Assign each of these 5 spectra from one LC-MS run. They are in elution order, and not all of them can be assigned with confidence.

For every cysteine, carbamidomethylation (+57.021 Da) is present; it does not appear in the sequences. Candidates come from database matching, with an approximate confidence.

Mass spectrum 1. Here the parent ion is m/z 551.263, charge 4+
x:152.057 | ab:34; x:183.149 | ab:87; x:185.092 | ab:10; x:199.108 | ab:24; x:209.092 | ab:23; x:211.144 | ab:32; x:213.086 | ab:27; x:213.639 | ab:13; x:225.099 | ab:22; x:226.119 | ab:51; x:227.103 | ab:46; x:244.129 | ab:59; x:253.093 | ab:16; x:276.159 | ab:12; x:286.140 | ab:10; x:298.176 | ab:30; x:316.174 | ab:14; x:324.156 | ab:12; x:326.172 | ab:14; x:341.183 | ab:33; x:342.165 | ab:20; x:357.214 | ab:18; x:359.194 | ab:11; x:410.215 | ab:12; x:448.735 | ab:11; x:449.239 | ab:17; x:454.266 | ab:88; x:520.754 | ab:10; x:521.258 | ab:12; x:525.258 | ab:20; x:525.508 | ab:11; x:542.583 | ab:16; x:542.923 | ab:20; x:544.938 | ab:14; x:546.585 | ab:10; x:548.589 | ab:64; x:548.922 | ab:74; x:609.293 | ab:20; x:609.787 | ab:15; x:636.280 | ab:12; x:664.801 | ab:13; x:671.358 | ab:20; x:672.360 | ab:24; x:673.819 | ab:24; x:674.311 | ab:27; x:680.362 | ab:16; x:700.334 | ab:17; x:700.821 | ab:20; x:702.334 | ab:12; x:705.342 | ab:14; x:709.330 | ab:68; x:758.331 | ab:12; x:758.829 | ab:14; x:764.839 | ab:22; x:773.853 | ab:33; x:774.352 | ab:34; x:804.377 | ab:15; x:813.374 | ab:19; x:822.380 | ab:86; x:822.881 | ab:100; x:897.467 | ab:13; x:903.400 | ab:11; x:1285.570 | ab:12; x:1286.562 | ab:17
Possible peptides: {"SIARMKDHVTDNCDSPSLR": "weak, 60%"}
Matched peaks:
x:152.057 | ab:34 | annotation:unknown; x:183.149 | ab:87 | annotation:unknown; x:185.092 | ab:10 | annotation:unknown; x:199.108 | ab:24 | annotation:unknown; x:209.092 | ab:23 | annotation:unknown; x:211.144 | ab:32 | annotation:unknown; x:213.086 | ab:27 | annotation:unknown; x:213.639 | ab:13 | annotation:unknown; x:225.099 | ab:22 | annotation:unknown; x:226.119 | ab:51 | annotation:unknown; x:227.103 | ab:46 | annotation:unknown; x:244.129 | ab:59 | annotation:unknown; x:253.093 | ab:16 | annotation:unknown; x:276.159 | ab:12 | annotation:unknown; x:286.140 | ab:10 | annotation:unknown; x:298.176 | ab:30 | annotation:unknown; x:316.174 | ab:14 | annotation:unknown; x:324.156 | ab:12 | annotation:unknown; x:326.172 | ab:14 | annotation:unknown; x:341.183 | ab:33 | annotation:unknown; x:342.165 | ab:20 | annotation:unknown; x:357.214 | ab:18 | annotation:unknown; x:359.194 | ab:11 | annotation:unknown; x:410.215 | ab:12 | annotation:unknown; x:448.735 | ab:11 | annotation:unknown; x:449.239 | ab:17 | annotation:unknown; x:454.266 | ab:88 | annotation:unknown; x:520.754 | ab:10 | annotation:unknown; x:521.258 | ab:12 | annotation:unknown; x:525.258 | ab:20 | annotation:unknown; x:525.508 | ab:11 | annotation:unknown; x:542.583 | ab:16 | annotation:unknown; x:542.923 | ab:20 | annotation:unknown; x:544.938 | ab:14 | annotation:unknown; x:546.585 | ab:10 | annotation:unknown; x:548.589 | ab:64 | annotation:b14^3+; x:548.922 | ab:74 | annotation:b14^3+ isotope; x:609.293 | ab:20 | annotation:unknown; x:609.787 | ab:15 | annotation:unknown; x:636.280 | ab:12 | annotation:unknown; x:664.801 | ab:13 | annotation:unknown; x:671.358 | ab:20 | annotation:unknown; x:672.360 | ab:24 | annotation:unknown; x:673.819 | ab:24 | annotation:unknown; x:674.311 | ab:27 | annotation:unknown; x:680.362 | ab:16 | annotation:unknown; x:700.334 | ab:17 | annotation:unknown; x:700.821 | ab:20 | annotation:y12^2+; x:702.334 | ab:12 | annotation:unknown; x:705.342 | ab:14 | annotation:unknown; x:709.330 | ab:68 | annotation:unknown; x:758.331 | ab:12 | annotation:y13^2+; x:758.829 | ab:14 | annotation:y13^2+ isotope; x:764.839 | ab:22 | annotation:b13^2+; x:773.853 | ab:33 | annotation:unknown; x:774.352 | ab:34 | annotation:unknown; x:804.377 | ab:15 | annotation:unknown; x:813.374 | ab:19 | annotation:b14-18^2+; x:822.380 | ab:86 | annotation:b14^2+; x:822.881 | ab:100 | annotation:b14^2+ isotope; x:897.467 | ab:13 | annotation:unknown; x:903.400 | ab:11 | annotation:unknown; x:1285.570 | ab:12 | annotation:unknown; x:1286.562 | ab:17 | annotation:unknown

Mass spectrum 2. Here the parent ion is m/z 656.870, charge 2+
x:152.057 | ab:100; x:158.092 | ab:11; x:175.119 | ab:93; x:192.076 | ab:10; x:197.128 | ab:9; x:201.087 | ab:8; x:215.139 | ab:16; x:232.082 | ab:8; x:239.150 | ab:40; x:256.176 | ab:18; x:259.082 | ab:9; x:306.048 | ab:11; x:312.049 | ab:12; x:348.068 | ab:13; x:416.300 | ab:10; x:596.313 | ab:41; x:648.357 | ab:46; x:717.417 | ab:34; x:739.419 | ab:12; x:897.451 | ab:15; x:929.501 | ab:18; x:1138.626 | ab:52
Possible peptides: {"VRQPDATELKR": "very strong, 99%"}
Matched peaks:
x:152.057 | ab:100 | annotation:unknown; x:158.092 | ab:11 | annotation:y1-17; x:175.119 | ab:93 | annotation:y1; x:192.076 | ab:10 | annotation:unknown; x:197.128 | ab:9 | annotation:unknown; x:201.087 | ab:8 | annotation:unknown; x:215.139 | ab:16 | annotation:unknown; x:232.082 | ab:8 | annotation:unknown; x:239.150 | ab:40 | annotation:b2-17; x:256.176 | ab:18 | annotation:b2; x:259.082 | ab:9 | annotation:unknown; x:306.048 | ab:11 | annotation:unknown; x:312.049 | ab:12 | annotation:unknown; x:348.068 | ab:13 | annotation:unknown; x:416.300 | ab:10 | annotation:y3; x:596.313 | ab:41 | annotation:b5; x:648.357 | ab:46 | annotation:prec-17^2+; x:717.417 | ab:34 | annotation:y6; x:739.419 | ab:12 | annotation:unknown; x:897.451 | ab:15 | annotation:b8; x:929.501 | ab:18 | annotation:y8; x:1138.626 | ab:52 | annotation:b10

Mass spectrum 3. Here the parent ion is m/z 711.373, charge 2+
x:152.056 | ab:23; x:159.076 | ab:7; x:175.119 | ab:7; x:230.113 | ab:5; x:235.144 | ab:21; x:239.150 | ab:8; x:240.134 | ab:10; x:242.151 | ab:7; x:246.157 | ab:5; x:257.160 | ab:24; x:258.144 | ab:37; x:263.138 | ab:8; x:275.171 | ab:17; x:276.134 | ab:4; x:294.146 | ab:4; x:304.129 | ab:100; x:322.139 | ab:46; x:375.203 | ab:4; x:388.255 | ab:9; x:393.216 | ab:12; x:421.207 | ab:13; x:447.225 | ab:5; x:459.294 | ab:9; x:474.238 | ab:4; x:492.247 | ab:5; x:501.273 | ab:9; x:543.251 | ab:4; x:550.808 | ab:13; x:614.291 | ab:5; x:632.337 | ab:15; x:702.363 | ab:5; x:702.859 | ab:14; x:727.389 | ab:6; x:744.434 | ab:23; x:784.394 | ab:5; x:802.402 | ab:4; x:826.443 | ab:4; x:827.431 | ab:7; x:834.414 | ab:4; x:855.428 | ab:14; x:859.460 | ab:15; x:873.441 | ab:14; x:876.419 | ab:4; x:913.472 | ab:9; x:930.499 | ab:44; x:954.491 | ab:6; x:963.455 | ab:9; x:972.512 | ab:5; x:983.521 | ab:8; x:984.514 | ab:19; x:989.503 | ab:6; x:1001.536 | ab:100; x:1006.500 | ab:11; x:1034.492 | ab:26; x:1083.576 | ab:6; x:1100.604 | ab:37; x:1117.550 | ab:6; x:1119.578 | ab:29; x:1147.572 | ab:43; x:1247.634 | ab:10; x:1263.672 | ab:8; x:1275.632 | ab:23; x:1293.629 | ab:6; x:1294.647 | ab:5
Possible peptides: {"GTYVAADREALQK": "very strong, 99%"}
Matched peaks:
x:152.056 | ab:23 | annotation:unknown; x:159.076 | ab:7 | annotation:b2; x:175.119 | ab:7 | annotation:unknown; x:230.113 | ab:5 | annotation:unknown; x:235.144 | ab:21 | annotation:internal YV-28; x:239.150 | ab:8 | annotation:unknown; x:240.134 | ab:10 | annotation:unknown; x:242.151 | ab:7 | annotation:internal LQ; x:246.157 | ab:5 | annotation:unknown; x:257.160 | ab:24 | annotation:y2-18; x:258.144 | ab:37 | annotation:y2-17; x:263.138 | ab:8 | annotation:internal YV; x:275.171 | ab:17 | annotation:y2; x:276.134 | ab:4 | annotation:unknown; x:294.146 | ab:4 | annotation:a3; x:304.129 | ab:100 | annotation:b3-18; x:322.139 | ab:46 | annotation:b3; x:375.203 | ab:4 | annotation:unknown; x:388.255 | ab:9 | annotation:y3; x:393.216 | ab:12 | annotation:unknown; x:421.207 | ab:13 | annotation:b4; x:447.225 | ab:5 | annotation:unknown; x:459.294 | ab:9 | annotation:y4; x:474.238 | ab:4 | annotation:b5-18; x:492.247 | ab:5 | annotation:b5; x:501.273 | ab:9 | annotation:y9^2+; x:543.251 | ab:4 | annotation:unknown; x:550.808 | ab:13 | annotation:y10^2+; x:614.291 | ab:5 | annotation:unknown; x:632.337 | ab:15 | annotation:y11^2+; x:702.363 | ab:5 | annotation:prec-18^2+; x:702.859 | ab:14 | annotation:prec-17^2+; x:727.389 | ab:6 | annotation:unknown; x:744.434 | ab:23 | annotation:y6; x:784.394 | ab:5 | annotation:unknown; x:802.402 | ab:4 | annotation:unknown; x:826.443 | ab:4 | annotation:unknown; x:827.431 | ab:7 | annotation:unknown; x:834.414 | ab:4 | annotation:b8; x:855.428 | ab:14 | annotation:unknown; x:859.460 | ab:15 | annotation:y7; x:873.441 | ab:14 | annotation:unknown; x:876.419 | ab:4 | annotation:unknown; x:913.472 | ab:9 | annotation:y8-17; x:930.499 | ab:44 | annotation:y8; x:954.491 | ab:6 | annotation:unknown; x:963.455 | ab:9 | annotation:b9; x:972.512 | ab:5 | annotation:unknown; x:983.521 | ab:8 | annotation:y9-18; x:984.514 | ab:19 | annotation:y9-17; x:989.503 | ab:6 | annotation:unknown; x:1001.536 | ab:100 | annotation:y9; x:1006.500 | ab:11 | annotation:a10; x:1034.492 | ab:26 | annotation:b10; x:1083.576 | ab:6 | annotation:y10-17; x:1100.604 | ab:37 | annotation:y10; x:1117.550 | ab:6 | annotation:unknown; x:1119.578 | ab:29 | annotation:a11; x:1147.572 | ab:43 | annotation:b11; x:1247.634 | ab:10 | annotation:a12; x:1263.672 | ab:8 | annotation:y11; x:1275.632 | ab:23 | annotation:b12; x:1293.629 | ab:6 | annotation:unknown; x:1294.647 | ab:5 | annotation:unknown

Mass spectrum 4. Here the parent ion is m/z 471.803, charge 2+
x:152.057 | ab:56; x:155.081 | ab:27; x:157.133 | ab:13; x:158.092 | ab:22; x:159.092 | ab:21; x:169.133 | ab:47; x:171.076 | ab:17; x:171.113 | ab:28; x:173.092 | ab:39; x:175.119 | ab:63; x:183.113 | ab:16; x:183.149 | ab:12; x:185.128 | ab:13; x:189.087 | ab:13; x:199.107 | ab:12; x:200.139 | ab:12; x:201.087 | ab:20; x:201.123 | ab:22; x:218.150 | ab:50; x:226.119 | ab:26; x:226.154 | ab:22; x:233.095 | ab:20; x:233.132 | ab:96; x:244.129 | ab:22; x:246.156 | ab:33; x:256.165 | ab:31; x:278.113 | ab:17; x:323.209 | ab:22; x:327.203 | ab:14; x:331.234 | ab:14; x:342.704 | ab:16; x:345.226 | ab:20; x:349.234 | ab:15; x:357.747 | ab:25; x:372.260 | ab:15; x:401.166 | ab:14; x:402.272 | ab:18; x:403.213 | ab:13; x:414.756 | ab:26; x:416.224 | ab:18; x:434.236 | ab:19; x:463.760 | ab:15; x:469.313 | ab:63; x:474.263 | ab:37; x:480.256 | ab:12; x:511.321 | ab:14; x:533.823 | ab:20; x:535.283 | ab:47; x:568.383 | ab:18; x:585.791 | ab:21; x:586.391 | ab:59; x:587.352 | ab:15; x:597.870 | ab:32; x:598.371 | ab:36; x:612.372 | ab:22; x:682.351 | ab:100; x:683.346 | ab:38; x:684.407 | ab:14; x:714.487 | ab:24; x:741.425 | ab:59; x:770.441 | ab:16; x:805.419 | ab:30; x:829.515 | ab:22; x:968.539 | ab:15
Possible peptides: {"LDKLAAIAK": "very strong, 99%"}
Matched peaks:
x:152.057 | ab:56 | annotation:unknown; x:155.081 | ab:27 | annotation:unknown; x:157.133 | ab:13 | annotation:unknown; x:158.092 | ab:22 | annotation:unknown; x:159.092 | ab:21 | annotation:unknown; x:169.133 | ab:47 | annotation:unknown; x:171.076 | ab:17 | annotation:unknown; x:171.113 | ab:28 | annotation:unknown; x:173.092 | ab:39 | annotation:unknown; x:175.119 | ab:63 | annotation:unknown; x:183.113 | ab:16 | annotation:unknown; x:183.149 | ab:12 | annotation:unknown; x:185.128 | ab:13 | annotation:unknown; x:189.087 | ab:13 | annotation:unknown; x:199.107 | ab:12 | annotation:unknown; x:200.139 | ab:12 | annotation:y2-18; x:201.087 | ab:20 | annotation:unknown; x:201.123 | ab:22 | annotation:a2; x:218.150 | ab:50 | annotation:y2; x:226.119 | ab:26 | annotation:unknown; x:226.154 | ab:22 | annotation:unknown; x:233.095 | ab:20 | annotation:unknown; x:233.132 | ab:96 | annotation:unknown; x:244.129 | ab:22 | annotation:unknown; x:246.156 | ab:33 | annotation:unknown; x:256.165 | ab:31 | annotation:unknown; x:278.113 | ab:17 | annotation:unknown; x:323.209 | ab:22 | annotation:unknown; x:327.203 | ab:14 | annotation:unknown; x:331.234 | ab:14 | annotation:y3; x:342.704 | ab:16 | annotation:unknown; x:345.226 | ab:20 | annotation:unknown; x:349.234 | ab:15 | annotation:y7-17^2+; x:357.747 | ab:25 | annotation:y7^2+; x:372.260 | ab:15 | annotation:unknown; x:401.166 | ab:14 | annotation:unknown; x:402.272 | ab:18 | annotation:y4; x:403.213 | ab:13 | annotation:unknown; x:414.756 | ab:26 | annotation:unknown; x:416.224 | ab:18 | annotation:unknown; x:434.236 | ab:19 | annotation:unknown; x:463.760 | ab:15 | annotation:unknown; x:469.313 | ab:63 | annotation:unknown; x:474.263 | ab:37 | annotation:unknown; x:480.256 | ab:12 | annotation:unknown; x:511.321 | ab:14 | annotation:unknown; x:533.823 | ab:20 | annotation:unknown; x:535.283 | ab:47 | annotation:unknown; x:568.383 | ab:18 | annotation:unknown; x:585.791 | ab:21 | annotation:unknown; x:586.391 | ab:59 | annotation:y6; x:587.352 | ab:15 | annotation:unknown; x:597.870 | ab:32 | annotation:unknown; x:598.371 | ab:36 | annotation:unknown; x:612.372 | ab:22 | annotation:b6; x:682.351 | ab:100 | annotation:unknown; x:683.346 | ab:38 | annotation:unknown; x:684.407 | ab:14 | annotation:unknown; x:714.487 | ab:24 | annotation:y7; x:741.425 | ab:59 | annotation:unknown; x:770.441 | ab:16 | annotation:unknown; x:805.419 | ab:30 | annotation:unknown; x:829.515 | ab:22 | annotation:y8; x:968.539 | ab:15 | annotation:unknown
Probably mixed in: AEGPIEAVR (2+), giving 175.12: y1, 201.09: b2, 345.23: y3, 587.35: y5, 684.41: y6, 741.43: y7

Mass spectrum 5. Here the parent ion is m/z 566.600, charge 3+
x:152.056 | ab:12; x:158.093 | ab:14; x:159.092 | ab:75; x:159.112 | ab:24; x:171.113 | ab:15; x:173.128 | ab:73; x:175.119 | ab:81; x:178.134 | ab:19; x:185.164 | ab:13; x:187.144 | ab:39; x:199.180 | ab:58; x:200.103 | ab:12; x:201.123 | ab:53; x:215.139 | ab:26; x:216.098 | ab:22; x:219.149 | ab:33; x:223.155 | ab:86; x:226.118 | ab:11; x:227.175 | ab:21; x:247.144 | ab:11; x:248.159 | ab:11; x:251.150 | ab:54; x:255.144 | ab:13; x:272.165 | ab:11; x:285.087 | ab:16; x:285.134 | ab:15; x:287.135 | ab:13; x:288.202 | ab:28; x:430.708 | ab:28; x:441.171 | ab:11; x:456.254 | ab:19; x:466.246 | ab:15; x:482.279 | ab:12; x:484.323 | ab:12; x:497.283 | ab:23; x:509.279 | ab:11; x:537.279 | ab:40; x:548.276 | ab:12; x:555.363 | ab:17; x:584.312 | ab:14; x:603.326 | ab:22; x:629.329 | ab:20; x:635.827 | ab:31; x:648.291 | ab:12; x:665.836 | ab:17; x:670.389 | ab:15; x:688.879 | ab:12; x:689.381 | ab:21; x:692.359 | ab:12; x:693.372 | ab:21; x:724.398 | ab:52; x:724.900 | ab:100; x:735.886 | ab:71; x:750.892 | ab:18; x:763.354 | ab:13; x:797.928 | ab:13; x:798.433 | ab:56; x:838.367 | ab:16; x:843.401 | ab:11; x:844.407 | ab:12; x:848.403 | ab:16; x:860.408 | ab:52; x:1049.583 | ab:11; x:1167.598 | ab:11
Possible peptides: {"HISAGAWDPCHFATK": "very strong, 99%"}
Matched peaks:
x:152.056 | ab:12 | annotation:unknown; x:158.093 | ab:14 | annotation:unknown; x:159.092 | ab:75 | annotation:Imm-W; x:159.112 | ab:24 | annotation:unknown; x:171.113 | ab:15 | annotation:unknown; x:173.128 | ab:73 | annotation:unknown; x:175.119 | ab:81 | annotation:unknown; x:178.134 | ab:19 | annotation:unknown; x:185.164 | ab:13 | annotation:unknown; x:187.144 | ab:39 | annotation:unknown; x:199.180 | ab:58 | annotation:unknown; x:200.103 | ab:12 | annotation:internal AGA; x:201.123 | ab:53 | annotation:unknown; x:215.139 | ab:26 | annotation:unknown; x:216.098 | ab:22 | annotation:internal SAG; x:219.149 | ab:33 | annotation:unknown; x:223.155 | ab:86 | annotation:a2; x:226.118 | ab:11 | annotation:unknown; x:227.175 | ab:21 | annotation:unknown; x:247.144 | ab:11 | annotation:unknown; x:248.159 | ab:11 | annotation:y2; x:251.150 | ab:54 | annotation:b2; x:255.144 | ab:13 | annotation:unknown; x:272.165 | ab:11 | annotation:unknown; x:285.087 | ab:16 | annotation:unknown; x:285.134 | ab:15 | annotation:unknown; x:287.135 | ab:13 | annotation:internal SAGA; x:288.202 | ab:28 | annotation:unknown; x:430.708 | ab:28 | annotation:y7^2+; x:441.171 | ab:11 | annotation:unknown; x:456.254 | ab:19 | annotation:unknown; x:466.246 | ab:15 | annotation:b5; x:482.279 | ab:12 | annotation:unknown; x:484.323 | ab:12 | annotation:unknown; x:497.283 | ab:23 | annotation:unknown; x:509.279 | ab:11 | annotation:unknown; x:537.279 | ab:40 | annotation:b6; x:548.276 | ab:12 | annotation:unknown; x:555.363 | ab:17 | annotation:unknown; x:584.312 | ab:14 | annotation:unknown; x:603.326 | ab:22 | annotation:y5; x:629.329 | ab:20 | annotation:unknown; x:635.827 | ab:31 | annotation:unknown; x:648.291 | ab:12 | annotation:unknown; x:665.836 | ab:17 | annotation:unknown; x:670.389 | ab:15 | annotation:unknown; x:688.879 | ab:12 | annotation:unknown; x:689.381 | ab:21 | annotation:unknown; x:692.359 | ab:12 | annotation:unknown; x:693.372 | ab:21 | annotation:unknown; x:724.398 | ab:52 | annotation:unknown; x:724.900 | ab:100 | annotation:unknown; x:735.886 | ab:71 | annotation:unknown; x:750.892 | ab:18 | annotation:unknown; x:763.354 | ab:13 | annotation:y6; x:797.928 | ab:13 | annotation:unknown; x:798.433 | ab:56 | annotation:unknown; x:838.367 | ab:16 | annotation:unknown; x:843.401 | ab:11 | annotation:unknown; x:844.407 | ab:12 | annotation:unknown; x:848.403 | ab:16 | annotation:unknown; x:860.408 | ab:52 | annotation:y7; x:1049.583 | ab:11 | annotation:unknown; x:1167.598 | ab:11 | annotation:unknown

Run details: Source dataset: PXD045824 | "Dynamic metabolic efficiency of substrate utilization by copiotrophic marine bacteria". The study's record names Alteromonas macleodii and Ruegeria pomeroyi DSS-3. Recorded for this sample: strain: DSS-3; material: cells; medium: glucose + acetate. Proteins were subjected to digestion with trypsin. Mass spectrometer used: Orbitrap Fusion.